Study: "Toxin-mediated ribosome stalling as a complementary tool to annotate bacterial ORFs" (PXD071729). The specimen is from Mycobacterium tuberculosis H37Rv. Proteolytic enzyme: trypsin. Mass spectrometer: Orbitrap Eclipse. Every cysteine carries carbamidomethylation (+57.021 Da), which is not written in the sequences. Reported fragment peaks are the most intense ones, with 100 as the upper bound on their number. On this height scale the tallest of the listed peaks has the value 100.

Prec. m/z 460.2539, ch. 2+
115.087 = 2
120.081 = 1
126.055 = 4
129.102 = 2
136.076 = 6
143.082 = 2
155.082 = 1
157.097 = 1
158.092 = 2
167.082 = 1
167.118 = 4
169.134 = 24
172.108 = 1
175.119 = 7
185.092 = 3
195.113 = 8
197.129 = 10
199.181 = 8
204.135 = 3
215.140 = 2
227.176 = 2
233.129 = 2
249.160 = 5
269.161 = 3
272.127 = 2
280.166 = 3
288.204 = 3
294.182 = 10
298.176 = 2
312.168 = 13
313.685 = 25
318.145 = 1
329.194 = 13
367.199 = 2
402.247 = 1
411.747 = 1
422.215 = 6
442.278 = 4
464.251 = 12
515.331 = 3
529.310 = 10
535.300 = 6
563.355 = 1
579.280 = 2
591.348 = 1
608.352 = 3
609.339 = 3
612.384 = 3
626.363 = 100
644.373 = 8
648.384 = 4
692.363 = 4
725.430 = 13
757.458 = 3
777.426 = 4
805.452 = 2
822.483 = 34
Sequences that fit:
#1 AAELLGW(kyn)R, probability 40%
#2 anything else, probability 60%
Measured neutral mass: 918.493 Da
Peak labels: 175.12 y1; 535.30 y4; 422.22 y3; 648.38 y5; 777.43 y6; 115.09 a2; 143.08 b2; 272.13 b3; 367.20 b4-H2O; 158.09 y1-NH3